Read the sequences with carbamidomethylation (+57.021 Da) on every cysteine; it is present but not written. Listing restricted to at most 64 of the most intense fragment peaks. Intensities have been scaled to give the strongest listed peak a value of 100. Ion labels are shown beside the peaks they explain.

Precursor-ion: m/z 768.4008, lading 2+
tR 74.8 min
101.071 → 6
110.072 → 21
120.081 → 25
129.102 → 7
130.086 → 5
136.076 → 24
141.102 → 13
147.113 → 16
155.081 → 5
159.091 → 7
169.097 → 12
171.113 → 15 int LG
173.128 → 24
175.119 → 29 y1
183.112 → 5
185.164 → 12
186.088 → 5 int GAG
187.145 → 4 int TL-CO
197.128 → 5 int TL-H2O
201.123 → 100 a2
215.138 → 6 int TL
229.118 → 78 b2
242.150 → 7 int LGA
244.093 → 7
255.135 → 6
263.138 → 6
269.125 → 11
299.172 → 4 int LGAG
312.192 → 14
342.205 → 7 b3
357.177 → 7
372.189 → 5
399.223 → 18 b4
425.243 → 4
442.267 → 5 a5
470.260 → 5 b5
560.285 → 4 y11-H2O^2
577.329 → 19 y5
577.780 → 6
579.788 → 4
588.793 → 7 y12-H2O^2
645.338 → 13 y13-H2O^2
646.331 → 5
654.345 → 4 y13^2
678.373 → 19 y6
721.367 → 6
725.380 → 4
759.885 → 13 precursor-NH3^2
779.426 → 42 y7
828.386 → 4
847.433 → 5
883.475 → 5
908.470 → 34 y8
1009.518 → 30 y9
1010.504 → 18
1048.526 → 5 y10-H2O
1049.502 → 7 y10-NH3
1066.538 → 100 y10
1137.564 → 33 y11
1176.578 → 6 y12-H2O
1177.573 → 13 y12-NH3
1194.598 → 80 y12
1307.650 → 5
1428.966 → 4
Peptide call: DLLGAGTETTSTTLR [firm]
Modified residues: none
Elemental formula: C63H110N18O26
Precursor error: +2.1 ppm
Intensity explained: 70%
Bond coverage: 10 of 14
From protein: Cytochrome P450 2C19 (CYP2C19, P33261)
Residues: 293-307
Order taken from the database: D1-L2, S11-L14

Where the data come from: Organism: Homo sapiens. Recorded for this sample: method: Q Exactive, LC-MS/MS. Dissociation method: HCD.